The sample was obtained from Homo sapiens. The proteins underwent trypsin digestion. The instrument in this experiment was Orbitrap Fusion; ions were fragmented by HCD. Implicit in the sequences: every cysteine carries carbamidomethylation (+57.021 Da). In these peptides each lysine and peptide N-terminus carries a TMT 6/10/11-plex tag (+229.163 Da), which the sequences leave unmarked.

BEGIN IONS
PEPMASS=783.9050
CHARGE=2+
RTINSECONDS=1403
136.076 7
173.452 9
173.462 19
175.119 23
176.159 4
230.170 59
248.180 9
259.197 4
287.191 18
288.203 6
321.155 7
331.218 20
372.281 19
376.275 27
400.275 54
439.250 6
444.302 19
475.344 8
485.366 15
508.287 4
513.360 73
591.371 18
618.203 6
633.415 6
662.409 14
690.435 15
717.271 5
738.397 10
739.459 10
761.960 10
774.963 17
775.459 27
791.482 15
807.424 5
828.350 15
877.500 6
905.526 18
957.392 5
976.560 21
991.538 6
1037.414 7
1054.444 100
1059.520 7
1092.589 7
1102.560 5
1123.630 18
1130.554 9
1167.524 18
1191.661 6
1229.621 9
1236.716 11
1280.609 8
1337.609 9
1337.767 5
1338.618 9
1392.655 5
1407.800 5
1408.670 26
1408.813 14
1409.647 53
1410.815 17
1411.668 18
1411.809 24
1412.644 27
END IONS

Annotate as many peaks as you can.
175.119 [y1 +R], 508.287 [y4 +AVY], 828.350 [y6 +CC], 957.392 [y7 +E], 1054.444 [y8 +P], 1167.524 [y9 +I], 1280.609 [y10 +L], 287.191 [b1 +G], 400.275 [b2 +L], 513.360 [b3 +I], 739.459 [b5 +PE], 1059.520 [b7 +CC], 1130.554 [b8 +A], 1229.621 [b9 +V], 321.155 [y2-NH3], 1037.414 [y8-NH3], 259.197 [a1], 372.281 [a2], 485.366 [a3], 1102.560 [a8], 618.203 [int. PECCA], 717.271 [int. PECCAV], 136.076 [Imm-Y], 230.170 [intact tag]

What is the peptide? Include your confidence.
GLIPECCAVYR, probability 99%

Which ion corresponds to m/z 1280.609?
What appears at m/z 1280.609 is y10, namely the last 10 residues (LIPECCAVYR), charge 1+.

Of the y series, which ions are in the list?
y1, y4, y6, y7, y8, y9 and y10.

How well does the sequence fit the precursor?
The error is +3.7 ppm, given a calculated m/z of 783.9021.